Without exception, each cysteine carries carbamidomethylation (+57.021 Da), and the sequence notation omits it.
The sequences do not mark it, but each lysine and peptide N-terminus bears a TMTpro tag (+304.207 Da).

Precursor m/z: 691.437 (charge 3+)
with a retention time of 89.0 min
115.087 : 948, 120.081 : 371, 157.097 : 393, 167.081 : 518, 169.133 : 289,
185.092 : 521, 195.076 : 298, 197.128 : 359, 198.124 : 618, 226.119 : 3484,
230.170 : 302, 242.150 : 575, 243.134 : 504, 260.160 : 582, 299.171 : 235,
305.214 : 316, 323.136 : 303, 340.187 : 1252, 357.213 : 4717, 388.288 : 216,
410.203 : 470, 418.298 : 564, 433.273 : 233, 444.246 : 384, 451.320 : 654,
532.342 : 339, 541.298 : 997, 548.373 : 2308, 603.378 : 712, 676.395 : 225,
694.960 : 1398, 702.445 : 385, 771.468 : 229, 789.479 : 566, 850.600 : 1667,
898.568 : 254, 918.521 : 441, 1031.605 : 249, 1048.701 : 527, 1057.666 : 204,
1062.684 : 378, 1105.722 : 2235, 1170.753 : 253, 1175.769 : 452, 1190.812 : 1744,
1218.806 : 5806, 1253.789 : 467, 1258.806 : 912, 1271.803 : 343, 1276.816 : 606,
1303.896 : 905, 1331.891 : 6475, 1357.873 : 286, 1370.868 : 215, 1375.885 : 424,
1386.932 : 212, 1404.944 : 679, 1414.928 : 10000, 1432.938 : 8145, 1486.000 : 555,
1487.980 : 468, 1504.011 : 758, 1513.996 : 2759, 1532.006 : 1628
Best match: IKPTGLLTVPSPQI
Reliability: 0.99
Mods: only the fixed ones
Intensity explained: 79%
Backbone bonds with an ion: 11 of 13
Measured neutral mass: 2071.289 Da
Ions assigned: 260.160 is y2, 357.213 is y3, 444.246 is y4, 541.298 is y5, 418.298 is b1, 850.600 is b2, 1048.701 is b4, 1105.722 is b5, 1218.806 is b6, 1331.891 is b7, 1432.938 is b8, 1532.006 is b9, 242.150 is y2-H2O, 243.134 is y2-NH3, 340.187 is y3-NH3, 1414.928 is b8-H2O, 1513.996 is b9-H2O, 898.568 is b12-NH3++, 1190.812 is a6, 1303.896 is a7, 1404.944 is a8, 1504.011 is a9, 157.097 is internal PS-CO, 167.081 is internal PS-H2O, 169.133 is internal VP-CO, 185.092 is internal PS, 197.128 is internal VP, 198.124 is internal PQ-CO, 226.119 is internal PQ, 410.203 is internal PSPQ, 305.214 is whole tag

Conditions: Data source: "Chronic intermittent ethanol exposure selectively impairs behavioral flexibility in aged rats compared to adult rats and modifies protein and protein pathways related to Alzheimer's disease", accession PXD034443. The specimen is from Rattus norvegicus. Conditions of this sample: material: hippocampus; time: young adult (8 weeks old at start); tmt mix: ethanol gavage and water gavage rats; fraction: 23. Protease: trypsin. Instrument: Q Exactive HF.